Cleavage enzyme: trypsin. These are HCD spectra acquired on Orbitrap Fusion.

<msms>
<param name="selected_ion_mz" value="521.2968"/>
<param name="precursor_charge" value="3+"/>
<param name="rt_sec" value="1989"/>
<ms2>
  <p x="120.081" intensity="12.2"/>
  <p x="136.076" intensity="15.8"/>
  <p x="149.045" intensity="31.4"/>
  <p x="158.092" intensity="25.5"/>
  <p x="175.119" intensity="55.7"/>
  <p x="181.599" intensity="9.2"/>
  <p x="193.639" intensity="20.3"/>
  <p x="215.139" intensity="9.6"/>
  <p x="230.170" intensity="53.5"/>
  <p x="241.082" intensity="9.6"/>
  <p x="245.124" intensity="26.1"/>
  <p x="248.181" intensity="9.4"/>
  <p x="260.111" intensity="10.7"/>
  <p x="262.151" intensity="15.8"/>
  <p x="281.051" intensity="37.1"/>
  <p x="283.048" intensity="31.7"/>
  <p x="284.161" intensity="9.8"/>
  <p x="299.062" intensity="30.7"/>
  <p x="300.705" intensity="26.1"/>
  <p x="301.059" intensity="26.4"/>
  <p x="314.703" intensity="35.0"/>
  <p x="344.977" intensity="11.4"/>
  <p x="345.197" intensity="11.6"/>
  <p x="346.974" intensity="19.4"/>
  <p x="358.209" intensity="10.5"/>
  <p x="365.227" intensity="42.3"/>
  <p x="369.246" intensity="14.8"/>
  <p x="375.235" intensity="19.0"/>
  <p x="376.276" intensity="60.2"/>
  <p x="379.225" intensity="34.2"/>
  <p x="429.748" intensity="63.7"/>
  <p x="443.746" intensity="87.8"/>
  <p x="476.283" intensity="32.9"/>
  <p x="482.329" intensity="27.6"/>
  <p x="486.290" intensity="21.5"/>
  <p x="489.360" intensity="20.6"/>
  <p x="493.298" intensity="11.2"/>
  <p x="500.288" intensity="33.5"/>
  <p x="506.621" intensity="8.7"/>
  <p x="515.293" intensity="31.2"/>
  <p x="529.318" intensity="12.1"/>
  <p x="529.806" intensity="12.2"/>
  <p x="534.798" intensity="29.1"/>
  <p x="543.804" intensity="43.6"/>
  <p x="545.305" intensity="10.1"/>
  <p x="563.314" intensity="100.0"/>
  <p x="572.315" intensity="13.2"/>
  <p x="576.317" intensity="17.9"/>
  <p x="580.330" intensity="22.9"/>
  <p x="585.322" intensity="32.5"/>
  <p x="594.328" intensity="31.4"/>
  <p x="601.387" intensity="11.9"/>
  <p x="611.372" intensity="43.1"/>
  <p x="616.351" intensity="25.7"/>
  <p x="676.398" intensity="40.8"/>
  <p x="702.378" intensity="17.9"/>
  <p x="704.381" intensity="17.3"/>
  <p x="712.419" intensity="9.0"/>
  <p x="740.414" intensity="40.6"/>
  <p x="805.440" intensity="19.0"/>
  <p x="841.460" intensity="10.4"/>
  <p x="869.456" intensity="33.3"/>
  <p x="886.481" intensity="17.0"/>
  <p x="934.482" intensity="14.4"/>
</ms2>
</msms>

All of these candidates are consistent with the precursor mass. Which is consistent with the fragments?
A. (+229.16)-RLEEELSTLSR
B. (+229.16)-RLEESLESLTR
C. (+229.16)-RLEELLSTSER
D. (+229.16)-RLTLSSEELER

A, peptide (+229.16)-RLEEELSTLSR.

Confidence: 99%
Matched peaks:
175.119  y1
262.151  y2
375.235  y3
476.283  y4
563.314  y5
676.398  y6
805.440  y7
934.482  y8
193.639  b1²⁺
314.703  b3²⁺
379.225  b4²⁺
886.481  b5
443.746  b5²⁺
500.288  b6²⁺
543.804  b7²⁺
594.328  b8²⁺
158.092  y1-NH3
245.124  y2-NH3
358.209  y3-NH3
545.305  y5-H2O
482.329  b2-NH3
611.372  b3-NH3
740.414  b4-NH3
869.456  b5-NH3
534.798  b7-H2O²⁺
585.322  b8-H2O²⁺
515.293  precursor-H2O³⁺
215.139  int. TL
230.170  cleaved tag